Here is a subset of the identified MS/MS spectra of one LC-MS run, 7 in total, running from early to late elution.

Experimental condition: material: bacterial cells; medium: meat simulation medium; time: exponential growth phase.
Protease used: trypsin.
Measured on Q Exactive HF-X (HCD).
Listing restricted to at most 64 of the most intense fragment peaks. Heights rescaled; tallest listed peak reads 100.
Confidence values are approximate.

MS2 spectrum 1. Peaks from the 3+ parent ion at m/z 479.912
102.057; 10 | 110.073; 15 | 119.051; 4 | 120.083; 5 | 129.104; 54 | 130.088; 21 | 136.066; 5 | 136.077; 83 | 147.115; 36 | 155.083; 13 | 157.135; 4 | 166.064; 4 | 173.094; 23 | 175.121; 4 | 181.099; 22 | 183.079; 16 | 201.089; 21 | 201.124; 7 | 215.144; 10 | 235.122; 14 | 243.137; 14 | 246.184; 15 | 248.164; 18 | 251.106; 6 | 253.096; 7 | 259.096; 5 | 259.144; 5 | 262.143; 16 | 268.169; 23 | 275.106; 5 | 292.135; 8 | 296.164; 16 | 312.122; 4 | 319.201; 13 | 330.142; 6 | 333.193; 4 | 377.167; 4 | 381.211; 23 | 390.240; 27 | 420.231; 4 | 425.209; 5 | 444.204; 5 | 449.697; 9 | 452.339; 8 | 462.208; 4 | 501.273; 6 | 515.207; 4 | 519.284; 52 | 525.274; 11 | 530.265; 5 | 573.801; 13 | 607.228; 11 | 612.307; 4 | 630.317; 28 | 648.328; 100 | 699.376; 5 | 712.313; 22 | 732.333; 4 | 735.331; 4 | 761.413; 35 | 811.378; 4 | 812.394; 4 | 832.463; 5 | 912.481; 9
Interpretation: YQPHNVAAHSWK - very strong, 99%
Chemical formula: C66H92N20O17; Theoretical neutral mass: 1436.6949 Da; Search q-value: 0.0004
Peaks accounted for:
102.057; 10 = unassigned | 110.073; 15 = imm(H) | 119.051; 4 = unassigned | 120.083; 5 = unassigned | 129.104; 54 = y1-H2O | 130.088; 21 = y1-NH3 | 136.066; 5 = unassigned | 136.077; 83 = imm(Y) | 147.115; 36 = y1 | 155.083; 13 = unassigned | 157.135; 4 = unassigned | 166.064; 4 = unassigned | 173.094; 23 = unassigned | 175.121; 4 = unassigned | 181.099; 22 = unassigned | 183.079; 16 = unassigned | 201.089; 21 = unassigned | 201.124; 7 = unassigned | 215.144; 10 = unassigned | 235.122; 14 = unassigned | 243.137; 14 = unassigned | 246.184; 15 = unassigned | 248.164; 18 = unassigned | 251.106; 6 = unassigned | 253.096; 7 = unassigned | 259.096; 5 = unassigned | 259.144; 5 = unassigned | 262.143; 16 = unassigned | 268.169; 23 = unassigned | 275.106; 5 = b2-NH3 | 292.135; 8 = b2 | 296.164; 16 = unassigned | 312.122; 4 = unassigned | 319.201; 13 = unassigned | 330.142; 6 = unassigned | 333.193; 4 = y2 | 377.167; 4 = unassigned | 381.211; 23 = unassigned | 390.240; 27 = unassigned | 420.231; 4 = y3 | 425.209; 5 = unassigned | 444.204; 5 = unassigned | 449.697; 9 = unassigned | 452.339; 8 = unassigned | 462.208; 4 = unassigned | 501.273; 6 = unassigned | 515.207; 4 = unassigned | 519.284; 52 = unassigned | 525.274; 11 = y9++ | 530.265; 5 = unassigned | 573.801; 13 = y10++ | 607.228; 11 = unassigned | 612.307; 4 = unassigned | 630.317; 28 = unassigned | 648.328; 100 = unassigned | 699.376; 5 = unassigned | 712.313; 22 = unassigned | 732.333; 4 = unassigned | 735.331; 4 = unassigned | 761.413; 35 = unassigned | 811.378; 4 = unassigned | 812.394; 4 = unassigned | 832.463; 5 = unassigned | 912.481; 9 = y8

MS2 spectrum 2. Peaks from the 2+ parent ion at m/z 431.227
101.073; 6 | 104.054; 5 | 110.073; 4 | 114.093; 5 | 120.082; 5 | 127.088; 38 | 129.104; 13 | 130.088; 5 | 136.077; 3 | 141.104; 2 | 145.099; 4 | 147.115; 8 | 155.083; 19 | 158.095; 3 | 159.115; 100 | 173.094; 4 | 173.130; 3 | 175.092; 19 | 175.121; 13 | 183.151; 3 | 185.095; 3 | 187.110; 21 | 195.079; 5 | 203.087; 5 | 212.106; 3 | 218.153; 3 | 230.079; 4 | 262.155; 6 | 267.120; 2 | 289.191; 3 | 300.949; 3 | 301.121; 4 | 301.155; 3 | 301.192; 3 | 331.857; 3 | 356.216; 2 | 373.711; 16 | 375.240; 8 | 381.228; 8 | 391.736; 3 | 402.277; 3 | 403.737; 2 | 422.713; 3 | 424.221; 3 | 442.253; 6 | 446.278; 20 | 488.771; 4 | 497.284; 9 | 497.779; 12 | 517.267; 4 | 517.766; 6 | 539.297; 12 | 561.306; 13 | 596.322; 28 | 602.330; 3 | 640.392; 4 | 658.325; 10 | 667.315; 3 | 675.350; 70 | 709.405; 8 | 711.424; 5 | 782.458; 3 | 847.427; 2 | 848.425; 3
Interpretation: SVNDALSR - strong, 90%
Chemical formula: C34H60N12O14; Theoretical neutral mass: 860.4352 Da; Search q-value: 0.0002
Peaks accounted for:
101.073; 6 = unassigned | 104.054; 5 = unassigned | 110.073; 4 = unassigned | 114.093; 5 = unassigned | 120.082; 5 = unassigned | 127.088; 38 = unassigned | 129.104; 13 = unassigned | 130.088; 5 = unassigned | 136.077; 3 = unassigned | 141.104; 2 = unassigned | 145.099; 4 = unassigned | 147.115; 8 = unassigned | 155.083; 19 = unassigned | 158.095; 3 = y1-NH3 | 159.115; 100 = a2 | 173.094; 4 = unassigned | 173.130; 3 = unassigned | 175.092; 19 = unassigned | 175.121; 13 = y1 | 183.151; 3 = unassigned | 185.095; 3 = unassigned | 187.110; 21 = b2 | 195.079; 5 = unassigned | 203.087; 5 = unassigned | 212.106; 3 = unassigned | 218.153; 3 = unassigned | 230.079; 4 = internal ND | 262.155; 6 = y2 | 267.120; 2 = unassigned | 289.191; 3 = unassigned | 300.949; 3 = unassigned | 301.121; 4 = unassigned | 301.155; 3 = b3 | 301.192; 3 = unassigned | 331.857; 3 = unassigned | 356.216; 2 = unassigned | 373.711; 16 = unassigned | 375.240; 8 = y3 | 381.228; 8 = unassigned | 391.736; 3 = unassigned | 402.277; 3 = unassigned | 403.737; 2 = unassigned | 422.713; 3 = prec-NH3++ | 424.221; 3 = unassigned | 442.253; 6 = unassigned | 446.278; 20 = y4 | 488.771; 4 = unassigned | 497.284; 9 = unassigned | 497.779; 12 = unassigned | 517.267; 4 = unassigned | 517.766; 6 = unassigned | 539.297; 12 = unassigned | 561.306; 13 = y5 | 596.322; 28 = unassigned | 602.330; 3 = unassigned | 640.392; 4 = unassigned | 658.325; 10 = y6-NH3 | 667.315; 3 = unassigned | 675.350; 70 = y6 | 709.405; 8 = unassigned | 711.424; 5 = unassigned | 782.458; 3 = unassigned | 847.427; 2 = unassigned | 848.425; 3 = unassigned

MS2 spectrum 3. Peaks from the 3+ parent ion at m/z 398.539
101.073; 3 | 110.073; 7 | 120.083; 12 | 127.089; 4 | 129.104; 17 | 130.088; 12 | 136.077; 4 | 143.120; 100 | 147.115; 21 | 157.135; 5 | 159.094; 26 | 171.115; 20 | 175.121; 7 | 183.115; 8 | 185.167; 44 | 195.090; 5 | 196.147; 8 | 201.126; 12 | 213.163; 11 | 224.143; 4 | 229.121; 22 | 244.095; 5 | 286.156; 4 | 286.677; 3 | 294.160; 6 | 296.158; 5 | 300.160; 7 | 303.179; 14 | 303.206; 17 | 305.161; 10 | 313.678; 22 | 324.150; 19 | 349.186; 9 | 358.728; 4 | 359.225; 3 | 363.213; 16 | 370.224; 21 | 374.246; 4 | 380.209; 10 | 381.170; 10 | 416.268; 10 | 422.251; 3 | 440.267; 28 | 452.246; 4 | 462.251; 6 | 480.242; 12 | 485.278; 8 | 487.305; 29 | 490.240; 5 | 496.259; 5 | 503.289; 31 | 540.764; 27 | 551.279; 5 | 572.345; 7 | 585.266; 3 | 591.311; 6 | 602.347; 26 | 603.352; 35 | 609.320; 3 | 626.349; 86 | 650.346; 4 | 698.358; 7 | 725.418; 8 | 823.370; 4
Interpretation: LTRPDDFSSR - strong, 90%
Chemical formula: C50H80N16O18; Theoretical neutral mass: 1192.5836 Da; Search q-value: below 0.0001
Peaks accounted for:
101.073; 3 = unassigned | 110.073; 7 = unassigned | 120.083; 12 = imm(F) | 127.089; 4 = unassigned | 129.104; 17 = unassigned | 130.088; 12 = unassigned | 136.077; 4 = unassigned | 143.120; 100 = unassigned | 147.115; 21 = unassigned | 157.135; 5 = unassigned | 159.094; 26 = unassigned | 171.115; 20 = unassigned | 175.121; 7 = y1 | 183.115; 8 = unassigned | 185.167; 44 = unassigned | 195.090; 5 = unassigned | 196.147; 8 = unassigned | 201.126; 12 = unassigned | 213.163; 11 = unassigned | 224.143; 4 = unassigned | 229.121; 22 = unassigned | 244.095; 5 = unassigned | 286.156; 4 = unassigned | 286.677; 3 = unassigned | 294.160; 6 = unassigned | 296.158; 5 = unassigned | 300.160; 7 = unassigned | 303.179; 14 = unassigned | 303.206; 17 = unassigned | 305.161; 10 = unassigned | 313.678; 22 = unassigned | 324.150; 19 = unassigned | 349.186; 9 = y3 | 358.728; 4 = unassigned | 359.225; 3 = unassigned | 363.213; 16 = unassigned | 370.224; 21 = unassigned | 374.246; 4 = unassigned | 380.209; 10 = unassigned | 381.170; 10 = unassigned | 416.268; 10 = unassigned | 422.251; 3 = unassigned | 440.267; 28 = unassigned | 452.246; 4 = unassigned | 462.251; 6 = unassigned | 480.242; 12 = unassigned | 485.278; 8 = unassigned | 487.305; 29 = unassigned | 490.240; 5 = y8++ | 496.259; 5 = y4 | 503.289; 31 = unassigned | 540.764; 27 = y9++ | 551.279; 5 = unassigned | 572.345; 7 = unassigned | 585.266; 3 = unassigned | 591.311; 6 = unassigned | 602.347; 26 = unassigned | 603.352; 35 = unassigned | 609.320; 3 = unassigned | 626.349; 86 = unassigned | 650.346; 4 = unassigned | 698.358; 7 = b6 | 725.418; 8 = unassigned | 823.370; 4 = y7

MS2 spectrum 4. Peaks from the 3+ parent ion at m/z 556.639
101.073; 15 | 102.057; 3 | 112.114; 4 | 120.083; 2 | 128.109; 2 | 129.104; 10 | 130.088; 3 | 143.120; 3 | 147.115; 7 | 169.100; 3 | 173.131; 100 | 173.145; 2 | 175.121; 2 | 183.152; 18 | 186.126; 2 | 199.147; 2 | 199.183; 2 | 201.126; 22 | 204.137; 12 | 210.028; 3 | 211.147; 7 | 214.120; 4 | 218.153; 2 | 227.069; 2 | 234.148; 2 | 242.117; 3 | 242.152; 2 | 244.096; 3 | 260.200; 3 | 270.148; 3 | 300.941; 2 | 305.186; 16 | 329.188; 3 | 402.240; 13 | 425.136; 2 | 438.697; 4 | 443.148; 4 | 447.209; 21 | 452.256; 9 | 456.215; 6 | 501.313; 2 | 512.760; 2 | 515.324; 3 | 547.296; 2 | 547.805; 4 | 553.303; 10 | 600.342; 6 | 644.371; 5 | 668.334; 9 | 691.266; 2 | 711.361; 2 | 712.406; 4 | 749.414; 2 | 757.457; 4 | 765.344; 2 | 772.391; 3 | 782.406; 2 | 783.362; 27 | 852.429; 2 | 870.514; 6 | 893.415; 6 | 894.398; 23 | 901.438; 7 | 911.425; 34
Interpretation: GRNPQTGAEIEIPASK - strong, 90%
Chemical formula: C70H118N22O25; Theoretical neutral mass: 1666.8638 Da; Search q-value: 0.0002
Peaks accounted for:
101.073; 15 = imm(Q) | 102.057; 3 = imm(E) | 112.114; 4 = unassigned | 120.083; 2 = unassigned | 128.109; 2 = unassigned | 129.104; 10 = y1-H2O | 130.088; 3 = y1-NH3 | 143.120; 3 = unassigned | 147.115; 7 = y1 | 169.100; 3 = unassigned | 173.131; 100 = unassigned | 173.145; 2 = unassigned | 175.121; 2 = unassigned | 183.152; 18 = unassigned | 186.126; 2 = unassigned | 199.147; 2 = unassigned | 199.183; 2 = unassigned | 201.126; 22 = unassigned | 204.137; 12 = unassigned | 210.028; 3 = unassigned | 211.147; 7 = unassigned | 214.120; 4 = unassigned | 218.153; 2 = unassigned | 227.069; 2 = unassigned | 234.148; 2 = y2 | 242.117; 3 = unassigned | 242.152; 2 = unassigned | 244.096; 3 = unassigned | 260.200; 3 = unassigned | 270.148; 3 = unassigned | 300.941; 2 = unassigned | 305.186; 16 = y3 | 329.188; 3 = unassigned | 402.240; 13 = y4 | 425.136; 2 = unassigned | 438.697; 4 = unassigned | 443.148; 4 = unassigned | 447.209; 21 = unassigned | 452.256; 9 = unassigned | 456.215; 6 = unassigned | 501.313; 2 = unassigned | 512.760; 2 = unassigned | 515.324; 3 = y5 | 547.296; 2 = unassigned | 547.805; 4 = unassigned | 553.303; 10 = unassigned | 600.342; 6 = unassigned | 644.371; 5 = y6 | 668.334; 9 = unassigned | 691.266; 2 = unassigned | 711.361; 2 = b7 | 712.406; 4 = unassigned | 749.414; 2 = unassigned | 757.457; 4 = y7 | 765.344; 2 = unassigned | 772.391; 3 = unassigned | 782.406; 2 = b8 | 783.362; 27 = unassigned | 852.429; 2 = unassigned | 870.514; 6 = unassigned | 893.415; 6 = unassigned | 894.398; 23 = unassigned | 901.438; 7 = unassigned | 911.425; 34 = unassigned
Looks chimeric with: SLQDDTFTGK, charge 2, m/z 556.27; its peaks: b2 201.126, y2 204.137, b3 329.188, y4 452.256, y5 553.303, y6 668.334, y7 783.362, y8 911.425

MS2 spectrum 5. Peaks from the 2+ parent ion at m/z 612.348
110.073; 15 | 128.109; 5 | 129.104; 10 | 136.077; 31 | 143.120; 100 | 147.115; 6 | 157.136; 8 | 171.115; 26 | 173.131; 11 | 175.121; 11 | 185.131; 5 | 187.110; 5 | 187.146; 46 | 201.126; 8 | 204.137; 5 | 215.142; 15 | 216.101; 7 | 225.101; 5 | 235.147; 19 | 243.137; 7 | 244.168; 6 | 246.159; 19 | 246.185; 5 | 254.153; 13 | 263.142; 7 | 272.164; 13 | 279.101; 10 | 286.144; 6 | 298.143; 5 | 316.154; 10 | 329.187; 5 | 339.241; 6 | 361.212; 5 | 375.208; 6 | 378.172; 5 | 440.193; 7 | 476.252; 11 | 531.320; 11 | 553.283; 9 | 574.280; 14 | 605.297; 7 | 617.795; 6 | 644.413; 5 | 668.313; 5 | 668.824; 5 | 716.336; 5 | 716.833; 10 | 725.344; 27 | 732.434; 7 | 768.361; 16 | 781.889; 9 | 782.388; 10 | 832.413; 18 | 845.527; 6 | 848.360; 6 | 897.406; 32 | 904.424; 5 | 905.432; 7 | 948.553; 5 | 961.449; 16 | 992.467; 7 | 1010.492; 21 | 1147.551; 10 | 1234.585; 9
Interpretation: M(ox)KVVFLEDVK - strong, 90%
Chemical formula: C56H94N12O16S; Theoretical neutral mass: 1222.6631 Da; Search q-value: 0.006
Peaks accounted for:
110.073; 15 = unassigned | 128.109; 5 = unassigned | 129.104; 10 = y1-H2O | 136.077; 31 = unassigned | 143.120; 100 = unassigned | 147.115; 6 = y1 | 157.136; 8 = unassigned | 171.115; 26 = unassigned | 173.131; 11 = unassigned | 175.121; 11 = unassigned | 185.131; 5 = unassigned | 187.110; 5 = unassigned | 187.146; 46 = unassigned | 201.126; 8 = unassigned | 204.137; 5 = unassigned | 215.142; 15 = unassigned | 216.101; 7 = unassigned | 225.101; 5 = unassigned | 235.147; 19 = unassigned | 243.137; 7 = unassigned | 244.168; 6 = unassigned | 246.159; 19 = unassigned | 246.185; 5 = y2 | 254.153; 13 = unassigned | 263.142; 7 = unassigned | 272.164; 13 = unassigned | 279.101; 10 = unassigned | 286.144; 6 = unassigned | 298.143; 5 = unassigned | 316.154; 10 = unassigned | 329.187; 5 = unassigned | 339.241; 6 = unassigned | 361.212; 5 = y3 | 375.208; 6 = b3 | 378.172; 5 = unassigned | 440.193; 7 = unassigned | 476.252; 11 = unassigned | 531.320; 11 = unassigned | 553.283; 9 = unassigned | 574.280; 14 = unassigned | 605.297; 7 = unassigned | 617.795; 6 = unassigned | 644.413; 5 = unassigned | 668.313; 5 = unassigned | 668.824; 5 = unassigned | 716.336; 5 = unassigned | 716.833; 10 = unassigned | 725.344; 27 = unassigned | 732.434; 7 = unassigned | 768.361; 16 = unassigned | 781.889; 9 = unassigned | 782.388; 10 = unassigned | 832.413; 18 = unassigned | 845.527; 6 = unassigned | 848.360; 6 = unassigned | 897.406; 32 = unassigned | 904.424; 5 = unassigned | 905.432; 7 = unassigned | 948.553; 5 = y8 | 961.449; 16 = unassigned | 992.467; 7 = unassigned | 1010.492; 21 = unassigned | 1147.551; 10 = unassigned | 1234.585; 9 = unassigned
Looks chimeric with: GITINTSHIEYETEAR, charge 3, m/z 611.98; its peaks: b2 171.115, y1 175.121, y2 246.159, b3 272.164, y4 476.252, y5 605.297, y6 768.361, y7 897.406, y8 1010.492, y9 1147.551, y10 1234.585

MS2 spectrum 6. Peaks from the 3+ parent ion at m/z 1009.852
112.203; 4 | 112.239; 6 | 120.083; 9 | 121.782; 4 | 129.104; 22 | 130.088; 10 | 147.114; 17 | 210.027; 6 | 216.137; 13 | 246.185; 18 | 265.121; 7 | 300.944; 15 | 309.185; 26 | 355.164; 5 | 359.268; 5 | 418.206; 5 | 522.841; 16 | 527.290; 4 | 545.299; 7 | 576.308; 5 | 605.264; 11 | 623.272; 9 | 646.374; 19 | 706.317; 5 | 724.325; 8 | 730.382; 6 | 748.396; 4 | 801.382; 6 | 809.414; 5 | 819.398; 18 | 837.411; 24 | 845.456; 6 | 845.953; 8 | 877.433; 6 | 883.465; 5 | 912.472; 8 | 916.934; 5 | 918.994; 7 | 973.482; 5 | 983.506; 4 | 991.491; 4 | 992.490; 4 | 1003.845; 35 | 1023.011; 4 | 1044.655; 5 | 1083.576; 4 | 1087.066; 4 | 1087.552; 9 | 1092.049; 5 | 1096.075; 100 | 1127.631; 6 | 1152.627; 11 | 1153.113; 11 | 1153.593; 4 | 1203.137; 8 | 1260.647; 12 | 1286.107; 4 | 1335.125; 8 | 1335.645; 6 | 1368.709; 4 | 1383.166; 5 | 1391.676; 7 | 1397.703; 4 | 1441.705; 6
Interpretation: EYSKDTLPQEFSGNNTGDYRVPAVIVK - strong, 90%
Chemical formula: C134H207N35O45; Theoretical neutral mass: 3026.4985 Da; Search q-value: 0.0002
Peaks accounted for:
112.203; 4 = unassigned | 112.239; 6 = unassigned | 120.083; 9 = imm(F) | 121.782; 4 = unassigned | 129.104; 22 = y1-H2O | 130.088; 10 = y1-NH3 | 147.114; 17 = y1 | 210.027; 6 = unassigned | 216.137; 13 = internal SK | 246.185; 18 = y2 | 265.121; 7 = a2 | 300.944; 15 = unassigned | 309.185; 26 = unassigned | 355.164; 5 = internal PQE | 359.268; 5 = y3 | 418.206; 5 = unassigned | 522.841; 16 = y9++ | 527.290; 4 = unassigned | 545.299; 7 = unassigned | 576.308; 5 = unassigned | 605.264; 11 = b5-H2O | 623.272; 9 = b5 | 646.374; 19 = unassigned | 706.317; 5 = b6-H2O | 724.325; 8 = b6 | 730.382; 6 = unassigned | 748.396; 4 = unassigned | 801.382; 6 = unassigned | 809.414; 5 = a7 | 819.398; 18 = b7-H2O | 837.411; 24 = b7 | 845.456; 6 = y16++ | 845.953; 8 = y16++ M+1 | 877.433; 6 = unassigned | 883.465; 5 = y24+++ | 912.472; 8 = unassigned | 916.934; 5 = unassigned | 918.994; 7 = y17++ | 973.482; 5 = unassigned | 983.506; 4 = y18++ | 991.491; 4 = unassigned | 992.490; 4 = unassigned | 1003.845; 35 = prec-H2O+++ | 1023.011; 4 = unassigned | 1044.655; 5 = y9 | 1083.576; 4 = unassigned | 1087.066; 4 = y20-H2O++ | 1087.552; 9 = y20-NH3++ | 1092.049; 5 = unassigned | 1096.075; 100 = y20++ | 1127.631; 6 = unassigned | 1152.627; 11 = y21++ | 1153.113; 11 = unassigned | 1153.593; 4 = unassigned | 1203.137; 8 = y22++ | 1260.647; 12 = y23++ | 1286.107; 4 = unassigned | 1335.125; 8 = b24++ | 1335.645; 6 = unassigned | 1368.709; 4 = unassigned | 1383.166; 5 = b25-NH3++ | 1391.676; 7 = b25++ | 1397.703; 4 = unassigned | 1441.705; 6 = unassigned

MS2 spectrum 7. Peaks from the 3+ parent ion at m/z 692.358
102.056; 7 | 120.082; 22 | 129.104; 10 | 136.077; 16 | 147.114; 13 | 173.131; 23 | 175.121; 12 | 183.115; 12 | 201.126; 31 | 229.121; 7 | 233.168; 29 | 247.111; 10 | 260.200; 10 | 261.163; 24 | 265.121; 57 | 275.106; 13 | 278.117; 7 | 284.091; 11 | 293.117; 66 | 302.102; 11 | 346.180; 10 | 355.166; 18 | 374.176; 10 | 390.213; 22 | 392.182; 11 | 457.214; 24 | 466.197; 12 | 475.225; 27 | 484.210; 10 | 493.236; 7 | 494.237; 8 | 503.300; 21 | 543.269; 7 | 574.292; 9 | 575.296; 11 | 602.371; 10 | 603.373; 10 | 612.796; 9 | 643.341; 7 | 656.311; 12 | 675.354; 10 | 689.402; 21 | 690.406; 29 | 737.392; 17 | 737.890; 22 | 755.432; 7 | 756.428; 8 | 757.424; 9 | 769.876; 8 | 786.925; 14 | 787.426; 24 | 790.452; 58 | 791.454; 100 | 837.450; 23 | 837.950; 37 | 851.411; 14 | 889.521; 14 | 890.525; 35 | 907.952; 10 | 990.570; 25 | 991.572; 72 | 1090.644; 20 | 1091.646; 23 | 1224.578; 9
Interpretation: LFIYNISPADKQYMSER - strong, 90%
Chemical formula: C94H143N23O28S; Theoretical neutral mass: 2074.0194 Da; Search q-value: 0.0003
Peaks accounted for:
102.056; 7 = imm(E) | 120.082; 22 = imm(F) | 129.104; 10 = unassigned | 136.077; 16 = imm(Y) | 147.114; 13 = unassigned | 173.131; 23 = unassigned | 175.121; 12 = y1 | 183.115; 12 = unassigned | 201.126; 31 = unassigned | 229.121; 7 = unassigned | 233.168; 29 = a2 | 247.111; 10 = unassigned | 260.200; 10 = unassigned | 261.163; 24 = b2 | 265.121; 57 = unassigned | 275.106; 13 = unassigned | 278.117; 7 = unassigned | 284.091; 11 = unassigned | 293.117; 66 = unassigned | 302.102; 11 = unassigned | 346.180; 10 = unassigned | 355.166; 18 = unassigned | 374.176; 10 = y3-NH3 | 390.213; 22 = unassigned | 392.182; 11 = unassigned | 457.214; 24 = unassigned | 466.197; 12 = unassigned | 475.225; 27 = unassigned | 484.210; 10 = unassigned | 493.236; 7 = unassigned | 494.237; 8 = unassigned | 503.300; 21 = unassigned | 543.269; 7 = unassigned | 574.292; 9 = unassigned | 575.296; 11 = unassigned | 602.371; 10 = unassigned | 603.373; 10 = unassigned | 612.796; 9 = y10++ | 643.341; 7 = unassigned | 656.311; 12 = y11++ | 675.354; 10 = unassigned | 689.402; 21 = unassigned | 690.406; 29 = unassigned | 737.392; 17 = unassigned | 737.890; 22 = unassigned | 755.432; 7 = unassigned | 756.428; 8 = unassigned | 757.424; 9 = unassigned | 769.876; 8 = y13++ | 786.925; 14 = unassigned | 787.426; 24 = unassigned | 790.452; 58 = unassigned | 791.454; 100 = unassigned | 837.450; 23 = unassigned | 837.950; 37 = unassigned | 851.411; 14 = y14++ | 889.521; 14 = unassigned | 890.525; 35 = unassigned | 907.952; 10 = y15++ | 990.570; 25 = unassigned | 991.572; 72 = unassigned | 1090.644; 20 = unassigned | 1091.646; 23 = unassigned | 1224.578; 9 = y10